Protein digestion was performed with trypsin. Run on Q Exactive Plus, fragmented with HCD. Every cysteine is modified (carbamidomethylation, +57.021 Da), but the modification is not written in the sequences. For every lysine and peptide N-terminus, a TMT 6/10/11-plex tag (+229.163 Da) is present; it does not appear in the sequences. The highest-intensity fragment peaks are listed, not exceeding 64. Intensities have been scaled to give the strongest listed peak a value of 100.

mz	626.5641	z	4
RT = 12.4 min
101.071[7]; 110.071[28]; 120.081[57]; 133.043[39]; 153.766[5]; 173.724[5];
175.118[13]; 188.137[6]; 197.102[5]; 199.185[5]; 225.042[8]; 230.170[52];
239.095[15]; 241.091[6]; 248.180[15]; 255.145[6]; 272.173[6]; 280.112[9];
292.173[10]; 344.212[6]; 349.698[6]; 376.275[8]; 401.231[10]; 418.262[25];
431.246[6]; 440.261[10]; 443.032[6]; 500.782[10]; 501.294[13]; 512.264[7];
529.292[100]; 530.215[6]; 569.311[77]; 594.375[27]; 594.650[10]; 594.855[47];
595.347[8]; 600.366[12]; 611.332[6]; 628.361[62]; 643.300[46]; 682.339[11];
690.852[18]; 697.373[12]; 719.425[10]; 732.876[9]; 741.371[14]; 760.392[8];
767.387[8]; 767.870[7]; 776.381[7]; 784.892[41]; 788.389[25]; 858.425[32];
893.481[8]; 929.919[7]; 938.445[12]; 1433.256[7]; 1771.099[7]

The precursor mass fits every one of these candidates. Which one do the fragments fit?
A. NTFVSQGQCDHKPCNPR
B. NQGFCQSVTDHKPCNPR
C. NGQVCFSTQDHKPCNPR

It is C, NGQVCFSTQDHKPCNPR. Matched ions (b and y): 6 for A, 7 for B and 15 for C.

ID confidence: firm
Peak annotations:
ion	m/z
b3	529.292
y7++	569.311
b4	628.361
imm. F	120.081
tag ion	230.170
y5	643.300
y11++	784.892
imm. C(cam)	133.043
y12++	858.425
imm. H	110.071
b5	788.389
y9++	690.852
y10++	741.371
y1	175.118
a3	501.294
a4	600.366
y13++	938.445
y9-NH3++	682.339
b2	401.231
y6++	500.782
a5	760.392
y11-NH3++	776.381
imm. Q	101.071
y13-NH3++	929.919
b3-NH3	512.264
b4-NH3	611.332
y2	272.173
b1	344.212
y2-NH3	255.145